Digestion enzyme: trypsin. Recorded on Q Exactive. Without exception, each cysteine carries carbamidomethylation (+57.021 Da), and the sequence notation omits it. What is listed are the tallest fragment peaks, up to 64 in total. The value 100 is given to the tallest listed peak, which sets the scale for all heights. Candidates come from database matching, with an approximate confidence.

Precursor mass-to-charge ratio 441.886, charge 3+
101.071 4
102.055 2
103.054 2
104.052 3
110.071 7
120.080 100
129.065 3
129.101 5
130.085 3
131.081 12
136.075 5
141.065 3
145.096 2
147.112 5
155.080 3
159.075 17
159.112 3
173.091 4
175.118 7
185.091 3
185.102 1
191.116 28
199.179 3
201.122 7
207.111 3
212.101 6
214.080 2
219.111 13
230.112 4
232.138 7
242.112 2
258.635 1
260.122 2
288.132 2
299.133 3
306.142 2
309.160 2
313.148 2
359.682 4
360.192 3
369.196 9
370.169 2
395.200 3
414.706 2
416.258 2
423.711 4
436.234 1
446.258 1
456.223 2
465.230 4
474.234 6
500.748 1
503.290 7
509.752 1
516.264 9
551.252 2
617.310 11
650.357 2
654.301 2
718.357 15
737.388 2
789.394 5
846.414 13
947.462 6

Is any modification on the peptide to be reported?
None.

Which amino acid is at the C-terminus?
Arginine, symbol R.

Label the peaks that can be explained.
101.071  internal GA-CO
110.071  imm H
120.080  imm F
129.065  internal GA
131.081  internal AS-CO
141.065  internal AS-H2O
145.096  internal AT-CO
155.080  internal AT-H2O
159.075  internal AS
173.091  internal AT
175.118  y1
185.102  y3++
191.116  a2
212.101  internal ASA-H2O
219.111  b2
230.112  internal ASA
232.138  y2
242.112  internal SAT-H2O
258.635  y4++
260.122  internal SAT
288.132  b3-H2O
306.142  b3
309.160  y5++
359.682  y6++
369.196  y3
395.200  y7++
414.706  y8-H2O++
423.711  y8++
465.230  y9-H2O++
474.234  y9++
500.748  y10-H2O++
509.752  y10++
516.264  y4
617.310  y5
718.357  y6
789.394  y7
846.414  y8
947.462  y9

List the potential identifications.
FASATGATTFHGR, probability 0.99

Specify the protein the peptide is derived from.
Small ribosomal subunit protein uS2 (rpsa, Q4QY71), residues 90 to 102.